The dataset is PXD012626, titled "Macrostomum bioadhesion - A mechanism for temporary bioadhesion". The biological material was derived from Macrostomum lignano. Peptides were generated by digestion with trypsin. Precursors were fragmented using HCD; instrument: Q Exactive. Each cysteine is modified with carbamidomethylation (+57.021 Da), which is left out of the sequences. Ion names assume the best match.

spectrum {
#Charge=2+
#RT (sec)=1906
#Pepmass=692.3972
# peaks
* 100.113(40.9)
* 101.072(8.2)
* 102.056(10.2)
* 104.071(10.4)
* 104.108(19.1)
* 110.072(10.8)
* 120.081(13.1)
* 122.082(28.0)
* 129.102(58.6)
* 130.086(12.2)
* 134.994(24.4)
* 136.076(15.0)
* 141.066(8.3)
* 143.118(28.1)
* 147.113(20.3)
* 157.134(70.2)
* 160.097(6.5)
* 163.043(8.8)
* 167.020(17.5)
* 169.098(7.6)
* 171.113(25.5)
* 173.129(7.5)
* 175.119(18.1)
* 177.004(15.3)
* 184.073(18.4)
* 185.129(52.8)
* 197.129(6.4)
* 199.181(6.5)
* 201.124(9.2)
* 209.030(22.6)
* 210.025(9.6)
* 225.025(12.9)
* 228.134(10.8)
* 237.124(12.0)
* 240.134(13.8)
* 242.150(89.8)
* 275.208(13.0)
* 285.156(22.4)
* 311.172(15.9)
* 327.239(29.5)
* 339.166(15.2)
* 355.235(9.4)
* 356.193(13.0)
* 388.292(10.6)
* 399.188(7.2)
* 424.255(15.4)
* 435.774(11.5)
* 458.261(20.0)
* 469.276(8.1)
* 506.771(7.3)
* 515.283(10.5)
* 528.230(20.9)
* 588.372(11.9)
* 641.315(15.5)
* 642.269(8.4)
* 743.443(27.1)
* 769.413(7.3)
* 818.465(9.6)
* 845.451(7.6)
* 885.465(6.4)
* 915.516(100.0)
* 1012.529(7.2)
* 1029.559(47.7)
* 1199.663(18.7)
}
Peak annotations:
Imm-E: 102.056
y1-H2O: 129.102
y1-NH3: 130.086
internal-LG-CO: 143.118
y1: 147.113
a2: 157.134
internal-LG: 171.113
b2: 185.129
internal-LN: 228.134
b3: 242.150
y2: 275.208
internal-GLN: 285.156
a4: 327.239
b4: 355.235
y3: 388.292
internal-PTEA: 399.188
y8(2+): 458.261
b5: 469.276
y9-NH3(2+): 506.771
y9(2+): 515.283
internal-PTEAE: 528.230
y5: 588.372
internal-PTEAEI: 641.315
y7: 818.465
y8: 915.516
y9-NH3: 1012.529
y9: 1029.559
y11: 1199.663
Candidate: ALGLNPTEAEIKK, probability 0.99
PTMs: none | Bond coverage: 9 of 12 | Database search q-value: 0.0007 | Measured neutral mass: 1382.780 Da